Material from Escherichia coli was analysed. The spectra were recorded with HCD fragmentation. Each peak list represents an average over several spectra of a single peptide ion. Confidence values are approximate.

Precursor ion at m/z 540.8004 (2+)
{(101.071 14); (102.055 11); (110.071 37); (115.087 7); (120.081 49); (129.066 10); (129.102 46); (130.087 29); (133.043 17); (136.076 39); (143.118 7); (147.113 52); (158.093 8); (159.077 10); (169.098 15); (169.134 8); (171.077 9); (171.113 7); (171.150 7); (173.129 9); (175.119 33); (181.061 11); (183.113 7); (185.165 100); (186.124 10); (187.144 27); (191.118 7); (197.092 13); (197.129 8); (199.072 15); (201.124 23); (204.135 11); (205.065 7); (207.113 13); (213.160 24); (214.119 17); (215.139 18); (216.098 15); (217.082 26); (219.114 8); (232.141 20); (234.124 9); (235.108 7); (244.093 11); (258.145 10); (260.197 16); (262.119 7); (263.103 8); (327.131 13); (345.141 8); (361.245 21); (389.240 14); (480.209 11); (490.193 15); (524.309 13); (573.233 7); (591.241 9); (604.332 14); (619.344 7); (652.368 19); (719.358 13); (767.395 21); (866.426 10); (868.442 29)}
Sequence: IVTN(+0.98)GAYTLK (confidence 99%)
PTMs: deamidation on N4
Theoretical neutral mass: 1079.5863 Da
Share of listed intensity explained: 39%
Order not shown by the fragments: I1-V2, G5-A6
Fragment matches: 147.113 (y1), 260.197 (y2), 361.245 (y3), 524.309 (y4), 652.368 (y6), 767.395 (y7), 868.442 (y8), 213.160 (b2), 129.102 (y1-H2O), 130.087 (y1-NH3), 185.165 (a2), 244.093 (internal N(+0.98)GA), 345.141 (internal TN(+0.98)GA), 136.076 (imm Y)